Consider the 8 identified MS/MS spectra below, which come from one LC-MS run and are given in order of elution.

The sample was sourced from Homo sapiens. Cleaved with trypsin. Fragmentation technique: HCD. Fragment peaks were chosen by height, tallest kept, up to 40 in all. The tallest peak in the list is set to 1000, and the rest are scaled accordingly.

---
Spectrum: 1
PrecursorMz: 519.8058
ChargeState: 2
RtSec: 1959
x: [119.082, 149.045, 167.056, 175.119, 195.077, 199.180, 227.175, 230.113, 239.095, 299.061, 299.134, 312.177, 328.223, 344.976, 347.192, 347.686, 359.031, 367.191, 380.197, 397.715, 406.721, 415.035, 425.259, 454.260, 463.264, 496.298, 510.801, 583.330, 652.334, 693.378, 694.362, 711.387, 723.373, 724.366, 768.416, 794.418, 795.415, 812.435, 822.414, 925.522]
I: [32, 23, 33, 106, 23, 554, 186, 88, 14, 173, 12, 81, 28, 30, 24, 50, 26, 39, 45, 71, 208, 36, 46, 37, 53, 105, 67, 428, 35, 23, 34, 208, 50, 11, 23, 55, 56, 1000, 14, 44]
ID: LITQSALHR (confidence 99%)
Identified fragments: 812.44 y7; 199.18 a2; 583.33 y5; 406.72 y7++; 711.39 y6; 227.18 b2; 175.12 y1; 496.30 y4; 230.11 int(TQ); 312.18 y2; 397.72 y7-H2O++; 510.80 p-H2O++; 795.42 y7-NH3; 794.42 y7-H2O; 463.26 y8++; 347.69 y6-NH3++; 425.26 y3; 925.52 y8; 454.26 y8-H2O++; 694.36 y6-NH3; 328.22 b3; 347.19 y6-H2O++; 693.38 y6-H2O

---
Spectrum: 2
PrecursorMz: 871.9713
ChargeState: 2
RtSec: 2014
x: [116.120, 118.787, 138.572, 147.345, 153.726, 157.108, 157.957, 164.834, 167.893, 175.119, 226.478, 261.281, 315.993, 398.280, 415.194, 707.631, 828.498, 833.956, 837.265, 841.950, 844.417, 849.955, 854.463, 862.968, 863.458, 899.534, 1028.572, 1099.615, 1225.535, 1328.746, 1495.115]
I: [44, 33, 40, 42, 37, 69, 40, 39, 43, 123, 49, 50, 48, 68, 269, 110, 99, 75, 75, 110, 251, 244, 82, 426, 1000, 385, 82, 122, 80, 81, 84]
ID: REETKAEAPLLTQTR (confidence 90%)
Identified fragments: 863.46 p-NH3++; 862.97 p-H2O++; 899.53 y8; 415.19 b3; 844.42 b7; 175.12 y1; 1099.62 y10; 828.50 y7; 1028.57 y9; 1328.75 y12; 157.11 y1-H2O

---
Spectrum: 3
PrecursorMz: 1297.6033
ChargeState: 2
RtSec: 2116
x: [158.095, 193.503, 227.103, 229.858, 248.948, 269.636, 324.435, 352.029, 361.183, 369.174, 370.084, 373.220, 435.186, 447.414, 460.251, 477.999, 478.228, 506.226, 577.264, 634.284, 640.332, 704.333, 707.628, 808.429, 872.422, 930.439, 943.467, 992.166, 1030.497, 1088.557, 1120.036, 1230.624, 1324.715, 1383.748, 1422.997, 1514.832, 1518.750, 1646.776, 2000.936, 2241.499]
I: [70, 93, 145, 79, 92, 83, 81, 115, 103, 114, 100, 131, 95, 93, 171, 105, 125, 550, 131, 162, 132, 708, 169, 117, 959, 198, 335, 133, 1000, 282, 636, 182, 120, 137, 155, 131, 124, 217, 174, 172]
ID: EPEPAAGPQAEESATVSAPAPM[+15.9949]SPTR (confidence 90%)
Identified fragments: 1030.50 y10; 872.42 y8; 704.33 y6; 1120.04 y23++; 506.23 b5-H2O; 943.47 y9; 1646.78 y16; 930.44 b10-H2O; 1230.62 y12; 460.25 y4; 634.28 b7-H2O; 227.10 b2; 373.22 y3; 577.26 b6-H2O; 808.43 y8-CH4SO; 369.17 int(EPAA); 435.19 b4-H2O; 158.10 y1-NH3

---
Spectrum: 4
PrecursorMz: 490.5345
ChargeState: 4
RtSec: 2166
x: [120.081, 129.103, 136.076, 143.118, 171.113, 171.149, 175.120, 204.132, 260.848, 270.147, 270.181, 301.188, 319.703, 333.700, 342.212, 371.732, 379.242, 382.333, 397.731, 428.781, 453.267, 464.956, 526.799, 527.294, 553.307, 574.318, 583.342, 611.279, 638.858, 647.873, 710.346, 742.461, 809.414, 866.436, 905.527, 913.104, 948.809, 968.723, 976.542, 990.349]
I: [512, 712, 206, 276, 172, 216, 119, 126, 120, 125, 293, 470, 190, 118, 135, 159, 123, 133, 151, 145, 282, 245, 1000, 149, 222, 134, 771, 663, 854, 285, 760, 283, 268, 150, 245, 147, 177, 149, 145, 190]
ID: KHLSSLQLFYGKKQPGK (confidence 99%)
Identified fragments: 526.80 y9++; 638.86 y11-NH3++; 583.34 y10++; 129.10 y1-H2O; 120.08 Imm-F; 301.19 y3; 742.46 y7; 453.27 y8++; 905.53 y8; 553.31 b5; 136.08 Imm-Y; 371.73 y7++; 397.73 b7++; 204.13 y2; 379.24 b3; 333.70 b6++

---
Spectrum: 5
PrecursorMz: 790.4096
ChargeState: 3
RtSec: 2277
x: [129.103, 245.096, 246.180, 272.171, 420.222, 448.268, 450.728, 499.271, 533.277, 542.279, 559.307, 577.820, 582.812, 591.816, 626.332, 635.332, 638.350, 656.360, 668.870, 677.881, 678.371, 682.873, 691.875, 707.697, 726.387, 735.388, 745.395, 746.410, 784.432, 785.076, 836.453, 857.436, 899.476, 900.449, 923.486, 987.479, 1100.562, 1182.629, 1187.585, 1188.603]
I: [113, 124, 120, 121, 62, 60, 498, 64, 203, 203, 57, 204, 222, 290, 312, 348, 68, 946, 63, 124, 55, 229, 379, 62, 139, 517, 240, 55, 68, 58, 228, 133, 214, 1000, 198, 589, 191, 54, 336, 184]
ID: KYRPEAPGPSVSLSPM[+15.9949]PPSEVK (confidence 99%)
Identified fragments: 900.45 y8; 656.36 y6; 987.48 y9; 735.39 b14++; 450.73 y8++; 691.88 b13++; 635.33 b12++; 1187.59 y11; 626.33 b12-H2O++; 591.82 b11++; 745.40 b6; 682.87 b13-H2O++; 836.45 y8-CH4SO; 582.81 b11-H2O++; 899.48 b8; 542.28 b10++; 533.28 b10-H2O++; 923.49 y9-CH4SO; 1100.56 y10; 726.39 b14-H2O++; 857.44 b16++; 245.10 int(PM[+15.9949]); 246.18 y2; 129.10 y1-H2O; 638.35 y6-H2O; 448.27 b3; 559.31 y5; 1182.63 b11

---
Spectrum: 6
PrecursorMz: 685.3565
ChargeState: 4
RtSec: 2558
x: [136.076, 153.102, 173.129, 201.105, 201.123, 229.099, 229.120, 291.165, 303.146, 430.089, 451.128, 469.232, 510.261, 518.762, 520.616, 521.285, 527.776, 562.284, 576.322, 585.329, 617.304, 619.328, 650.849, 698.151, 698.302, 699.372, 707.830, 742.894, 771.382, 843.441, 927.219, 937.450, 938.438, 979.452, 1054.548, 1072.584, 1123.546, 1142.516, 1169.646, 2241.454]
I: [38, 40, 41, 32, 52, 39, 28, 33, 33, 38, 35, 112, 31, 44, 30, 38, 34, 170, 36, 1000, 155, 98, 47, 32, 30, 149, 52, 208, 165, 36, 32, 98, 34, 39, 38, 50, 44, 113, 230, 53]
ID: YRPEAPGPSVSLSPMPPSEVKLQSGK (confidence 90%)
Identified fragments: 585.33 y11++; 1169.65 y11; 742.89 y14++; 562.28 b11-H2O++; 771.38 b7; 617.30 b5; 699.37 y13++; 469.23 b9-H2O++; 937.45 b9-H2O; 201.12 int(SL); 1072.58 y10; 650.85 y12++; 518.76 b10-H2O++; 1123.55 b11-H2O; 173.13 int(SL-CO); 229.10 int(PM); 1054.55 b10; 136.08 Imm-Y; 576.32 y11-H2O++; 527.78 b10++; 938.44 b9-NH3; 291.17 y3; 303.15 b2-NH3; 201.11 int(PM-CO); 229.12 int(EV)

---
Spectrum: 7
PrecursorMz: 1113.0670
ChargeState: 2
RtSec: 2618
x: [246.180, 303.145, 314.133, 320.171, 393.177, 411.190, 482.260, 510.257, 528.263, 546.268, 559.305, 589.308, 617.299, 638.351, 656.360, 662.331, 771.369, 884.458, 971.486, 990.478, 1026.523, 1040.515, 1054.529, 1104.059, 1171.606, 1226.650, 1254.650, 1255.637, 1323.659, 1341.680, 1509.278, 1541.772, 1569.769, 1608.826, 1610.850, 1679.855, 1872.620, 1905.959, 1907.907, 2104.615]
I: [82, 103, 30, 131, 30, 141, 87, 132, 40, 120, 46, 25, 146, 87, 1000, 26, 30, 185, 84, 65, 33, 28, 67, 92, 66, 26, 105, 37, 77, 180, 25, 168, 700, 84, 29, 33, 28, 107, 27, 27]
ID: YRPEAPGPSVSLSPMPPSEVK (confidence 99%)
Identified fragments: 656.36 y6; 1569.77 b15; 884.46 y8; 1341.68 b13; 1541.77 a15; 617.30 b5; 411.19 int(PPSE); 510.26 int(PPSEV); 320.17 b2; 546.27 b4; 1905.96 y19; 1254.65 b12; 303.15 b2-NH3; 1104.06 p-H2O++; 638.35 y6-H2O; 1608.83 y16; 971.49 y9; 246.18 y2; 1323.66 b13-H2O; 1054.53 b10; 1171.61 y11; 990.48 b19++; 559.31 y5; 528.26 b4-H2O; 1679.86 y17; 314.13 int(PSE); 771.37 b7; 1226.65 a12; 662.33 b13-H2O++; 589.31 a5

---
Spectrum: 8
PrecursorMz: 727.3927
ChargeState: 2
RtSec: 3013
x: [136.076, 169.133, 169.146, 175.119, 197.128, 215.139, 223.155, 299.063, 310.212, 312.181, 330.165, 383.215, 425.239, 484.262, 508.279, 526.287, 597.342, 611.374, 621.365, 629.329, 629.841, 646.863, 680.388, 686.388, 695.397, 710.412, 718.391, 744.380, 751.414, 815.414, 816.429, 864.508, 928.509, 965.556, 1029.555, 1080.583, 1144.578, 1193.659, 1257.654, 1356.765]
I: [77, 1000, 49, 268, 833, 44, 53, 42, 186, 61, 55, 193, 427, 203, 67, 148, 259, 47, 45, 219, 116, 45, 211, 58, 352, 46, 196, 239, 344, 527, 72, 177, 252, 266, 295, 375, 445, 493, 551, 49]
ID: PVLDTLAM[+15.9949]LTAHR (confidence 99%)
Identified fragments: 169.13 a2; 197.13 b2; 1257.65 y11; 815.41 y7; 1193.66 y11-CH4SO; 1144.58 y10; 425.24 b4; 1080.58 y10-CH4SO; 695.40 p-CH4SO++; 1029.56 y9; 175.12 y1; 965.56 y9-CH4SO; 597.34 y5; 928.51 y8; 744.38 y6; 629.33 y11++; 680.39 y6-CH4SO; 484.26 y4; 718.39 p-H2O++; 383.22 y3; 310.21 b3; 864.51 y8-CH4SO; 526.29 b5; 508.28 b5-H2O; 312.18 y2; 330.17 int(LDT); 710.41 b7; 621.37 b6-H2O; 215.14 int(TL)